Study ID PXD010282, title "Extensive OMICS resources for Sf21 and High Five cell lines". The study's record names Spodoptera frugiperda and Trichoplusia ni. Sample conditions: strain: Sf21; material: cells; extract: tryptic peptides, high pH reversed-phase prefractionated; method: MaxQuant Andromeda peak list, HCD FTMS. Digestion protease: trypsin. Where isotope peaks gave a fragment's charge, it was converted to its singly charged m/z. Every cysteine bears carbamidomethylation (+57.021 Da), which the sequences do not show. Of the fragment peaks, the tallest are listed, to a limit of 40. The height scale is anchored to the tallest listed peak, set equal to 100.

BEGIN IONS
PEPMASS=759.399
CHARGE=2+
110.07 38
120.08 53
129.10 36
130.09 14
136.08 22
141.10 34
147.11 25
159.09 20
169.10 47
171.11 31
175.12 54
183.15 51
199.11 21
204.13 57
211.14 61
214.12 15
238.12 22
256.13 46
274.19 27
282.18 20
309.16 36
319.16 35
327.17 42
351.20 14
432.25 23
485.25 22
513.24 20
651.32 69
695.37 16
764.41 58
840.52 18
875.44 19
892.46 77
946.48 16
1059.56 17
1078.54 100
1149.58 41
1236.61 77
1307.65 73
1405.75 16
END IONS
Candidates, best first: {"LPASAWQISQFNR": 0.99}
Mods: none; Formula: C69H104N20O19; Calculated mass: 1516.7787 Da; Intensity explained: 67%; Bond coverage: 8 of 12; Residues the ladder does not order: L1-P2, S9-N12
Assignments: 120.08 immonium F, 141.10 internal PA-CO, 159.09 immonium W, 169.10 internal PA, 175.12 y1, 183.15 a2, 211.14 b2, 238.12 internal PAS-H2O, 256.13 internal PAS, 282.18 b3, 327.17 internal PASA, 351.20 b4-H2O, 513.24 internal PASAW, 651.32 y5, 764.41 y6, 875.44 y7-NH3, 892.46 y7, 1078.54 y8, 1149.58 y9, 1236.61 y10, 1307.65 y11